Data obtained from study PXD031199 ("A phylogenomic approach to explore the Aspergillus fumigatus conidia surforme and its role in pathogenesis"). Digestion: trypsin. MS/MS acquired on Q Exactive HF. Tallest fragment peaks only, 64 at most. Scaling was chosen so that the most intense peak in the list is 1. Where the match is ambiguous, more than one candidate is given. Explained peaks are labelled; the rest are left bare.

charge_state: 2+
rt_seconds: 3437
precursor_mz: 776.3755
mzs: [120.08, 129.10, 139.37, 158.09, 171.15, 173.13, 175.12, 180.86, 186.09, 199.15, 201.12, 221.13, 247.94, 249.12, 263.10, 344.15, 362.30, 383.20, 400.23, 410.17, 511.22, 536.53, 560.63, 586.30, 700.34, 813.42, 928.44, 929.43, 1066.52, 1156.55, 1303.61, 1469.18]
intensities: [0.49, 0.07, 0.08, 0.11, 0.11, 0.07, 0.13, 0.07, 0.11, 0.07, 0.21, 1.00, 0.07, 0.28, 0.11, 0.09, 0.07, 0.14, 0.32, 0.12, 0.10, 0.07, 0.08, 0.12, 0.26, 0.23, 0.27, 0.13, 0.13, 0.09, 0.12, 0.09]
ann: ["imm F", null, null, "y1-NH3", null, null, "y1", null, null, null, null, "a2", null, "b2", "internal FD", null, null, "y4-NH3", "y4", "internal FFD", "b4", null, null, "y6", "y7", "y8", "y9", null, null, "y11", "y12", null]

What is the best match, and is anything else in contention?
TFFDIDINGEPAGR
Reliability: 0.99